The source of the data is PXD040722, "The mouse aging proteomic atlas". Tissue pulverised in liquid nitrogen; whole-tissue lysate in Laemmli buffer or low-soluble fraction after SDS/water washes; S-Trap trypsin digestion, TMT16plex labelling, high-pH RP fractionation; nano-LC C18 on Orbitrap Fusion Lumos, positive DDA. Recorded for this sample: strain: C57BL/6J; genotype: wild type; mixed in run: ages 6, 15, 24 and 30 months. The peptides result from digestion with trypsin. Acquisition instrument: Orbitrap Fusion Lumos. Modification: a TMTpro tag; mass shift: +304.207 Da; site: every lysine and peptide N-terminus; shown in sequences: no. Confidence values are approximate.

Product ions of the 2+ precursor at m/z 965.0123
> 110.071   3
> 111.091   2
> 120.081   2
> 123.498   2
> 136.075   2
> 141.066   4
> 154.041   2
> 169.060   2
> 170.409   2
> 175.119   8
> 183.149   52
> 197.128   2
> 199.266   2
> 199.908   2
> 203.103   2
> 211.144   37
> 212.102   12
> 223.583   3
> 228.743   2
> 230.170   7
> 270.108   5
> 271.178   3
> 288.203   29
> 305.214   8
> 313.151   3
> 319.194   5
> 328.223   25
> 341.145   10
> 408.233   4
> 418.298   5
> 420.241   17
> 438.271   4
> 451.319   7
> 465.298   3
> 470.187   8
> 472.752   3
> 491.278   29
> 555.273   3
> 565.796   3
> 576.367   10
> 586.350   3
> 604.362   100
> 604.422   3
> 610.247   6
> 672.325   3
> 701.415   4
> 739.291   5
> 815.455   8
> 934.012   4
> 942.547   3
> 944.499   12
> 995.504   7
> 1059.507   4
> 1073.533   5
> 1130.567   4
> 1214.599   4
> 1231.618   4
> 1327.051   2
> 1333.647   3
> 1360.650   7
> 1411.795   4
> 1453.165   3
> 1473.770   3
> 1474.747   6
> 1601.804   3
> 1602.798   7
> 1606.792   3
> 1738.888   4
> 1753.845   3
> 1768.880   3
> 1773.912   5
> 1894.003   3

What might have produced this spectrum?
  DALPNEEGTELQPIV 0.99

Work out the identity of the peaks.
{"183.149": "internal-LP-CO", "211.144": "internal-LP", "212.102": "internal-PN", "305.214": "whole tag", "328.223": "y3", "341.145": "internal-PNE", "420.241": "b1", "438.271": "y4-H2O", "470.187": "internal-PNEE", "491.278": "b2", "576.367": "a3", "586.350": "b3-H2O", "604.362": "b3", "701.415": "b4", "815.455": "b5", "944.499": "b6", "1073.533": "b7", "1130.567": "b8", "1214.599": "b9-NH3", "1231.618": "b9", "1360.650": "b10", "1601.804": "b12"}

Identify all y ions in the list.
y3.

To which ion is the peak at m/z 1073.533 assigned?
The peak at m/z 1073.533 is b7: the first 7 residues (DALPNEE), charge 1+.

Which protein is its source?
Choline transporter-like protein 3 (Slc44a3, Q921V7), residues 641 to 655.

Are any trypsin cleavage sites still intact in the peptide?
None.